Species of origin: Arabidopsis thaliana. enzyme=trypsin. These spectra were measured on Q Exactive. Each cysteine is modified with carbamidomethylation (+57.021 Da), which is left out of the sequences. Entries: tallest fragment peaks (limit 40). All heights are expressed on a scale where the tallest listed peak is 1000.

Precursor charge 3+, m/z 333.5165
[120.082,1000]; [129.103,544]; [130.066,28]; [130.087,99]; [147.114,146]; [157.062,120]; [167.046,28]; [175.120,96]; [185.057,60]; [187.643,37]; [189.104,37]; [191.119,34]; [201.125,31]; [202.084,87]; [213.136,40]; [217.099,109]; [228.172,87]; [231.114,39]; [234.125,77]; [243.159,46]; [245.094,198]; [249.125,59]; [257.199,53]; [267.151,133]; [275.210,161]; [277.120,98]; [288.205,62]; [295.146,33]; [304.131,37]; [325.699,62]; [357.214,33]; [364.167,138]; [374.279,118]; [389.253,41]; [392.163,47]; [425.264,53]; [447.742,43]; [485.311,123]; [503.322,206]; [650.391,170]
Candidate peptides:
  SNFFEVKK, high, 99%
Modified residues: none
Formula: C47H71N11O13
Precursor mass error: +4.4 ppm
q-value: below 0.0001
Measured neutral mass: 997.528 Da
Residues whose order the peaks leave open: S1-N2
Annotation:
y1 147.114
y2 275.210
y3 374.279
y3++ 187.643
y4 503.322
y5 650.391
y5++ 325.699
b2 202.084
y1-H2O 129.103
y1-NH3 130.087
y2-H2O 257.199
y4-H2O 485.311
y4-H2O++ 243.159
y7-NH3++ 447.742
b2-NH3 185.057
internal VK 228.172
internal FE-CO 249.125
internal FF-CO 267.151
internal FE 277.120
internal FF 295.146
internal EVK 357.214
imm(F) 120.082